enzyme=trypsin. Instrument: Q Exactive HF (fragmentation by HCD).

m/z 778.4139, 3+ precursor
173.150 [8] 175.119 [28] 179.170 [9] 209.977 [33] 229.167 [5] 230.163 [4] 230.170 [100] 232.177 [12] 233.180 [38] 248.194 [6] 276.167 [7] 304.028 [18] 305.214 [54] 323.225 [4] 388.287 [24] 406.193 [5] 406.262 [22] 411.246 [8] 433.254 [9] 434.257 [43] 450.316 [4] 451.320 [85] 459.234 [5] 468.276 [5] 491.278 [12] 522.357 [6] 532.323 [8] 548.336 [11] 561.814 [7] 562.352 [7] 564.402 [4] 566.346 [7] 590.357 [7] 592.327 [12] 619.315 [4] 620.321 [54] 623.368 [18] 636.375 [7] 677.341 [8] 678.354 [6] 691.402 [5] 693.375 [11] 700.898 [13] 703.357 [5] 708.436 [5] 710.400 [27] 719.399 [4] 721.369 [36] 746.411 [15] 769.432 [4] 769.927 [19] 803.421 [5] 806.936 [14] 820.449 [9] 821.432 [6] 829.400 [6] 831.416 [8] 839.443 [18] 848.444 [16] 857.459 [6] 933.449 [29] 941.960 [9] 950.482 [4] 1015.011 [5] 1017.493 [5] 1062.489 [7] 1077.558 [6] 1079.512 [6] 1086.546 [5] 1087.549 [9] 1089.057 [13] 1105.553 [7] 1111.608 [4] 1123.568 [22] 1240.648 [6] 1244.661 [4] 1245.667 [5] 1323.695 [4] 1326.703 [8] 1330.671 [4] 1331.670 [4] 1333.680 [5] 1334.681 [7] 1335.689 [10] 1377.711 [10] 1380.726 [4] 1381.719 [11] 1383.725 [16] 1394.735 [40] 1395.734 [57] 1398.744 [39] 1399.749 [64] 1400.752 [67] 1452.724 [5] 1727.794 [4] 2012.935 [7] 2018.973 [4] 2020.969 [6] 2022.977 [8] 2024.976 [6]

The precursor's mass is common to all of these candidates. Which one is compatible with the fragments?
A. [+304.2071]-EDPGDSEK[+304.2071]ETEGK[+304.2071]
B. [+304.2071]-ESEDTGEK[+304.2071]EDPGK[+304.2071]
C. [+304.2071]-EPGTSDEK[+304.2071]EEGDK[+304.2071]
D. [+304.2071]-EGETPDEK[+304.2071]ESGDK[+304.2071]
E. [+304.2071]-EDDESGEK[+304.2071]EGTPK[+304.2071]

Choice D, [+304.2071]-EGETPDEK[+304.2071]ESGDK[+304.2071].

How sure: 99%
Ion assignments: y1 = 451.32, y2 = 566.35, y3 = 623.37, y4 = 710.40, y5 = 839.44, y6^2 = 636.38, y7^2 = 700.90, y9^2 = 806.94, y10^2 = 857.46, b1 = 434.26, b2 = 491.28, b3 = 620.32, b4 = 721.37, b6 = 933.45, b7 = 1062.49, b12^2 = 941.96, y2-H2O = 548.34, y4-NH3 = 693.38, y5-H2O = 821.43, b4-H2O = 703.36, b9-H2O^2 = 803.42, a1 = 406.26, a3 = 592.33, whole tag = 305.21